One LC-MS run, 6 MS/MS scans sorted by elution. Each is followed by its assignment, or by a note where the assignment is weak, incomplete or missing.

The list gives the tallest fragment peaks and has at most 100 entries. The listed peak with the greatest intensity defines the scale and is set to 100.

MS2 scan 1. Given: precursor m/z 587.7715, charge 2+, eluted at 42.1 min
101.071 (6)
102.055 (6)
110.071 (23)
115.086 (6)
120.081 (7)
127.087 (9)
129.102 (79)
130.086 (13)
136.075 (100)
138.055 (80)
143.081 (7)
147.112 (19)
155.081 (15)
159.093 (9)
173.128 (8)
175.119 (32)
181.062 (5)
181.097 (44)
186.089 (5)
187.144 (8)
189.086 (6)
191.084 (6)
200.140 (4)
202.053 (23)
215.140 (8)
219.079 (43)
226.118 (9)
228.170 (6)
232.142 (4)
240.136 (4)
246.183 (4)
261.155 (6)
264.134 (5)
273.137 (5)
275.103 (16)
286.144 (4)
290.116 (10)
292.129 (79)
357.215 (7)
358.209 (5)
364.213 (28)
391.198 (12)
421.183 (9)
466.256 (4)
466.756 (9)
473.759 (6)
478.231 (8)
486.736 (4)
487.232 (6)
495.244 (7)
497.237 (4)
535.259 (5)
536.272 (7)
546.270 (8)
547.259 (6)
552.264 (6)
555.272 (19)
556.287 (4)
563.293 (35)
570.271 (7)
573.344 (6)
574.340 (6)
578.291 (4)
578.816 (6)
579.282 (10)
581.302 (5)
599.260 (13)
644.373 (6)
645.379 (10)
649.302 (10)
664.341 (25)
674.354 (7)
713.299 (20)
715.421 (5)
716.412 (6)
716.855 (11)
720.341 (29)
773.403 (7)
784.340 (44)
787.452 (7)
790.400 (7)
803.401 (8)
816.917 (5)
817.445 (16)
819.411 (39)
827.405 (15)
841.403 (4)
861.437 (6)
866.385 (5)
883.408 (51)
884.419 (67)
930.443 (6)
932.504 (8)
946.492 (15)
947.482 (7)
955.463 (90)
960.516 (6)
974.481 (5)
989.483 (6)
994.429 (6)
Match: YQVANGYM[+15.9949]GR - 0.99
Explained intensity: 31%
Bond coverage: 6 of 9
Measured neutral mass: 1173.528 Da
Marked peaks: 175.119 = y1 +R, 232.142 = y2 +G, 599.260 = y5 +GYM[+15.9949], 713.299 = y6 +N, 784.340 = y7 +A, 883.408 = y8 +V, 292.129 = b2 +YQ, 391.198 = b3 +V, 535.259 = y5-CH4SO, 649.302 = y6-CH4SO, 720.341 = y7-CH4SO, 819.411 = y8-CH4SO, 866.385 = y8-NH3, 275.103 = b2-NH3, 264.134 = a2, 101.071 = imm. Q, 136.075 = imm. Y

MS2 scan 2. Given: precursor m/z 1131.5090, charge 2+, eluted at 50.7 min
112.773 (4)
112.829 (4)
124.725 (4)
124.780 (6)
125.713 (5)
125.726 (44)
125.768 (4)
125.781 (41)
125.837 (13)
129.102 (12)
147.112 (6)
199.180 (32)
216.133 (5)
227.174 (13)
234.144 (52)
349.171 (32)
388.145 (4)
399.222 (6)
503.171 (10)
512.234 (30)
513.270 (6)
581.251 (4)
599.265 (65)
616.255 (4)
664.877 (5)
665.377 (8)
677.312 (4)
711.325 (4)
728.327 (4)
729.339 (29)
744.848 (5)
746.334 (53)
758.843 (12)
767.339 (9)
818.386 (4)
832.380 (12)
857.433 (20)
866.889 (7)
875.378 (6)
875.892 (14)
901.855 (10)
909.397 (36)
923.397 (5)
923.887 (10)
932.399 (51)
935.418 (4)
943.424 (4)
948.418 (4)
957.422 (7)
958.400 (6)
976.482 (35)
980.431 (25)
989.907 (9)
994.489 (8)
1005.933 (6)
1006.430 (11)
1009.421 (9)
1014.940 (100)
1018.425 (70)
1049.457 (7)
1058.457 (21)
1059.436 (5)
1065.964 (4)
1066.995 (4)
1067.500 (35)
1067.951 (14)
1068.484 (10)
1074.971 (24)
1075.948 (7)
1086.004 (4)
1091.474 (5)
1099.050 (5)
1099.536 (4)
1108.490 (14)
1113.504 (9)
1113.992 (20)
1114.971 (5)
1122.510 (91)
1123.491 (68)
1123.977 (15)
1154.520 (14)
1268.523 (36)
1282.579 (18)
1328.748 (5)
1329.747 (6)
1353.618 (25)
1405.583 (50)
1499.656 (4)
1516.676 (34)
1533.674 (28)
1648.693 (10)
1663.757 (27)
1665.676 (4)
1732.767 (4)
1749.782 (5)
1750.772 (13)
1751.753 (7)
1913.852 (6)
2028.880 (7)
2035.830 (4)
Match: IIGDNTDKHC[+57.0215]QAYFSYDSK - 0.99
Explained intensity: 75%
Bond coverage: 18 of 18
Measured neutral mass: 2261.003 Da
Marked peaks: 147.112 = y1 +K, 234.144 = y2 +S, 349.171 = y3 +D, 512.234 = y4 +Y, 599.265 = y5 +S, 746.334 = y6 +F, 909.397 = y7 +Y, 980.431 = y8 +A, 1108.490 = y9 +Q, 1268.523 = y10 +C[+57.0215], 1405.583 = y11 +H, 1533.674 = y12 +K, 767.339 = y12++, 1648.693 = y13 +D, 875.378 = y14++ +T, 932.399 = y15++ +N, 989.907 = y16++ +D, 2035.830 = y17 +G, 1018.425 = y17++, 1074.971 = y18++ +I, 227.174 = b2 +II, 399.222 = b4 +GD, 513.270 = b5 +N, 729.339 = b7 +TD, 857.433 = b8 +K, 994.489 = b9 +H, 1154.520 = b10 +C[+57.0215], 1282.579 = b11 +Q, 1353.618 = b12 +A, 677.312 = b12++, 1516.676 = b13 +Y, 758.843 = b13++, 1663.757 = b14 +F, 832.380 = b14++, 1750.772 = b15 +S, 875.892 = b15++, 1913.852 = b16 +Y, 957.422 = b16++, 2028.880 = b17 +D, 1014.940 = b17++, 1058.457 = b18++ +S, 129.102 = y1-H2O, 216.133 = y2-H2O, 581.251 = y5-H2O, 728.327 = y6-H2O, 1091.474 = y9-NH3, 923.397 = y15-H2O++, 923.887 = y15-NH3++, 1009.421 = y17-H2O++, 1065.964 = y18-H2O++, 711.325 = b7-H2O, 976.482 = b9-H2O, 1499.656 = b13-NH3, 1732.767 = b15-H2O, 866.889 = b15-H2O++, 948.418 = b16-H2O++, 1005.933 = b17-H2O++, 1006.430 = b17-NH3++, 1049.457 = b18-H2O++, 199.180 = a2, 1122.510 = precursor-H2O++, 388.145 = int GDNT

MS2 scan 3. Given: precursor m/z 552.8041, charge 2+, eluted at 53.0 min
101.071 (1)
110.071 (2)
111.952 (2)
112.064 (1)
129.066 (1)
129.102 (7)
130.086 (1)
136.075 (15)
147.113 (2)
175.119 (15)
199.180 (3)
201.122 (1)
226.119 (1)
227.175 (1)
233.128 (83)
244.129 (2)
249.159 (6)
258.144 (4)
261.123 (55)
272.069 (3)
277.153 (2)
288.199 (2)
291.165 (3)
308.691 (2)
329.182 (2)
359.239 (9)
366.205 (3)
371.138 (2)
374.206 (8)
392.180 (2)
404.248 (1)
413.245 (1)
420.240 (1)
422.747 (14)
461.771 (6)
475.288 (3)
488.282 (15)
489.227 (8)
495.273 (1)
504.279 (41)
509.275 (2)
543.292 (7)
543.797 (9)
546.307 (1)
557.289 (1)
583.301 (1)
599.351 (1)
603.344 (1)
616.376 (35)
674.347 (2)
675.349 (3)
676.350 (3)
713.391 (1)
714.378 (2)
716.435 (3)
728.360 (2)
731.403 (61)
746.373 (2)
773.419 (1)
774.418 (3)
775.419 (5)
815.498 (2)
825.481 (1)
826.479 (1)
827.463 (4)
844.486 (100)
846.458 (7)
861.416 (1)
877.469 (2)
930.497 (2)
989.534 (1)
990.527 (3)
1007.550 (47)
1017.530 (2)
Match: M[+15.9949]ILLNDTIR - 0.80
Measured neutral mass: 1103.594 Da
Marked peaks: 175.119 = y1 +R, 288.199 = y2 +I, 504.279 = y4 +DT, 731.403 = y6 +LN, 366.205 = y6++, 844.486 = y7 +L, 422.747 = y7++, 261.123 = b2 +M[+15.9949]I, 374.206 = b3 +L, 930.497 = b8, 244.129 = y4-NH3++, 713.391 = y6-H2O, 714.378 = y6-NH3, 826.479 = y7-H2O, 827.463 = y7-NH3, 233.128 = a2, 543.797 = precursor-H2O++, 199.180 = int IL-CO, 227.175 = int IL

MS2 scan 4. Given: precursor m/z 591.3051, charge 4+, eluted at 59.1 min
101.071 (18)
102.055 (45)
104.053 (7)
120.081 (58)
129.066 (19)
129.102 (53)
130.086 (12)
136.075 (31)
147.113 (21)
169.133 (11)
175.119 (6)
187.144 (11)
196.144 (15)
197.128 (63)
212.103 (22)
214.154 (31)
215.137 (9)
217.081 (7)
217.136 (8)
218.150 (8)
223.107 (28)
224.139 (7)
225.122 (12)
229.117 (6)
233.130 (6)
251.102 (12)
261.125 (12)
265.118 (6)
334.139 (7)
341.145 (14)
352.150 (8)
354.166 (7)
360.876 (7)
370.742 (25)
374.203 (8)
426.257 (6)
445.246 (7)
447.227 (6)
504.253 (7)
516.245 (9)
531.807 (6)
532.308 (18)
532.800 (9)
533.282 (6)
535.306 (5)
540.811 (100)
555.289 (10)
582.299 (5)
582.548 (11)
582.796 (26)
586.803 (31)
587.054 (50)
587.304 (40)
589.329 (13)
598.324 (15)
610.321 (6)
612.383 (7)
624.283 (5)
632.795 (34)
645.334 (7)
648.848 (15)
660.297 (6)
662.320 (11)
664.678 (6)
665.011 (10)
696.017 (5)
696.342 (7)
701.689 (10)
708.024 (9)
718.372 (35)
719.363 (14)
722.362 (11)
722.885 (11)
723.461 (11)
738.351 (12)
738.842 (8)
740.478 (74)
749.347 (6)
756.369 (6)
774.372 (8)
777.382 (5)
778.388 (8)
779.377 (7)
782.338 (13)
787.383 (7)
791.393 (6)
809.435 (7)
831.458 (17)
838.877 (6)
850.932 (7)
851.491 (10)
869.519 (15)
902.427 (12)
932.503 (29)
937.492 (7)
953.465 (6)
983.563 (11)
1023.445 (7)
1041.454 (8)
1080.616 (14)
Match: QIEYKEQFTDPNEPIRLNK - 0.99
Explained intensity: 55%
Bond coverage: 11 of 18
Measured neutral mass: 2361.191 Da
Marked peaks: 147.113 = y1 +K, 740.478 = y6, 370.742 = y6++, 869.519 = y7 +E, 983.563 = y8 +N, 1080.616 = y9 +P, 540.811 = y9++, 360.876 = y9+++, 598.324 = y10++ +D, 648.848 = y11++ +T, 850.932 = y14++ +EQF, 610.321 = y15+++ +K, 664.678 = y16+++ +Y, 791.393 = b6, 129.102 = y1-H2O, 130.086 = y1-NH3, 426.257 = y7-H2O++, 531.807 = y9-H2O++, 224.139 = b2-H2O, 225.122 = b2-NH3, 354.166 = b3-NH3, 516.245 = b4-H2O, 774.372 = b6-NH3, 902.427 = b7-NH3, 632.795 = b10-H2O++, 101.071 = a1, 214.154 = a2, 586.803 = precursor-H2O++++, 587.054 = precursor-NH3++++, 212.103 = int PN, 217.081 = int TD, 341.145 = int PNE, 102.055 = imm. E, 120.081 = imm. F, 136.075 = imm. Y, 587.304 = precursor-NH3++++ isotope, 665.011 = y16+++ isotope
Further peaks fit a co-eluting peptide: SYTIETIAER, 2+, precursor 591.80. Ions: 175.119 = y1, 251.102 = b2, 352.150 = b3, 589.329 = y5, 718.372 = y6, 831.458 = y7, 932.503 = y8

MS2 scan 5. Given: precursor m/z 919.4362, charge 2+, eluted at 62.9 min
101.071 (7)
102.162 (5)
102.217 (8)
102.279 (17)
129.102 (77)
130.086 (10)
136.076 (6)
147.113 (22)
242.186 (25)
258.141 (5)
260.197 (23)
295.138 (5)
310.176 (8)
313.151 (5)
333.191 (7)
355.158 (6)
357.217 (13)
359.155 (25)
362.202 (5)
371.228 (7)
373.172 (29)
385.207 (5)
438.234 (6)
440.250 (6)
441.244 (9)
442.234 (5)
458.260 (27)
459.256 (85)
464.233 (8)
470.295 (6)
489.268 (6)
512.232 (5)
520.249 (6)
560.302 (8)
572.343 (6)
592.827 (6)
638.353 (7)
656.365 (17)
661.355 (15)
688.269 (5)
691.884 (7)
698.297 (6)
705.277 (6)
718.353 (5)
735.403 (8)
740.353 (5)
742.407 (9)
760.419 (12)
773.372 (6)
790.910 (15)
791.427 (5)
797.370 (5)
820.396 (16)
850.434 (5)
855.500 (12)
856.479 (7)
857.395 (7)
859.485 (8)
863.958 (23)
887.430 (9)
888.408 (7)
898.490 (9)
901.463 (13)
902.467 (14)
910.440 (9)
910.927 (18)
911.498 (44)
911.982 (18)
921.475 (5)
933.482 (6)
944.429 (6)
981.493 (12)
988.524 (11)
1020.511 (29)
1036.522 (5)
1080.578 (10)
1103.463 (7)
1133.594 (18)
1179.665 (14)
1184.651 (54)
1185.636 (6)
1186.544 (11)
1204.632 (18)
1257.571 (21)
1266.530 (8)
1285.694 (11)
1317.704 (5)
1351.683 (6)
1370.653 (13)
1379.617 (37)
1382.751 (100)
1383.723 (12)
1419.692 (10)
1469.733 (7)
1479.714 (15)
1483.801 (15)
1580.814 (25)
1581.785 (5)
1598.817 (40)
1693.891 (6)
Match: KDDPSSQVMDYIPSQK - 0.99
Explained intensity: 28%
Bond coverage: 8 of 15
Measured neutral mass: 1836.858 Da
Marked peaks: 147.113 = y1 +K, 362.202 = y3 +SQ, 459.256 = y4 +P, 572.343 = y5 +I, 735.403 = y6 +Y, 850.434 = y7 +D, 1479.714 = y13, 740.353 = y13++, 359.155 = b3 +KDD, 857.395 = b8, 1103.463 = b10 +MD, 1266.530 = b11 +Y, 1379.617 = b12 +I, 129.102 = y1-H2O, 130.086 = y1-NH3, 258.141 = y2-NH3, 441.244 = y4-H2O, 442.234 = y4-NH3, 910.440 = precursor-H2O++, 910.927 = precursor-NH3++, 295.138 = int PSQ-H2O, 313.151 = int PSQ, 101.071 = imm. Q, 136.076 = imm. Y

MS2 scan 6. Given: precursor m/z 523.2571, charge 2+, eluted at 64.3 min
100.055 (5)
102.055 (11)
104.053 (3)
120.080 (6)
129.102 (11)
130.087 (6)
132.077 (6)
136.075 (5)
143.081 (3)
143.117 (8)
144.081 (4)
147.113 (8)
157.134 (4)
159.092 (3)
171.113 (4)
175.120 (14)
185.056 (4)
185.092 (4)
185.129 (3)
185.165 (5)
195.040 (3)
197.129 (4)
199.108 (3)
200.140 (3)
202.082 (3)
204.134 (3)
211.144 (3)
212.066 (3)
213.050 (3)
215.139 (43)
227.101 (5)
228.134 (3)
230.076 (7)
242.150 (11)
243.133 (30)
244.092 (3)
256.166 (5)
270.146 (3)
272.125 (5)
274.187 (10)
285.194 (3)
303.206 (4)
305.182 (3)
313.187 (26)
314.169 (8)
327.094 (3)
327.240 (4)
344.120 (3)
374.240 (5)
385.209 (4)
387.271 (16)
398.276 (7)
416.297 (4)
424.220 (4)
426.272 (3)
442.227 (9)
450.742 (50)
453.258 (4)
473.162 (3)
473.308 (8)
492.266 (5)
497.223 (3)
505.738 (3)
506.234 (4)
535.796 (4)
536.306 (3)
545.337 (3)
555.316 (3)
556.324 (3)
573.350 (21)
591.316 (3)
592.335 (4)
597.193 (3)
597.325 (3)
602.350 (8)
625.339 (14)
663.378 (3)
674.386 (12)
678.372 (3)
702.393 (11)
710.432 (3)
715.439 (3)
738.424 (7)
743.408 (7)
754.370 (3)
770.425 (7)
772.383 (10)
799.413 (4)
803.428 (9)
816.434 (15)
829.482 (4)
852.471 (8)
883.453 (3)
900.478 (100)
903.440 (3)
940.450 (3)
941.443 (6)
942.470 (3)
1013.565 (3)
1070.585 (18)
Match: DNNEWLVR - 0.99
Explained intensity: 17%
Bond coverage: 6 of 7
Measured neutral mass: 1044.500 Da
Marked peaks: 175.120 = y1 +R, 274.187 = y2 +V, 387.271 = y3 +L, 573.350 = y4 +W, 702.393 = y5 +E, 816.434 = y6 +N, 230.076 = b2 +DN, 344.120 = b3 +N, 473.162 = b4 +E, 556.324 = y4-NH3, 799.413 = y6-NH3, 212.066 = b2-H2O, 213.050 = b2-NH3, 327.094 = b3-NH3, 202.082 = a2, 102.055 = imm. E, 159.092 = imm. W
Further peaks fit a co-eluting peptide: LEAAIGIPEEELRK, 3+, precursor 523.29. Ions: 147.113 = y1, 243.133 = b2, 314.169 = b3, 385.209 = b4, 416.297 = y3, 545.337 = y4, 555.316 = b6, 674.386 = y5, 803.428 = y6, 900.478 = y7, 1013.565 = y8, 1070.585 = y9

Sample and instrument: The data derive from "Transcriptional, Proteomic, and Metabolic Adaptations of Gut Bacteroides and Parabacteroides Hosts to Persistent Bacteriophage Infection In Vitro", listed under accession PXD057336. Digestion enzyme: trypsin. Setup: Orbitrap Exploris 480, HCD.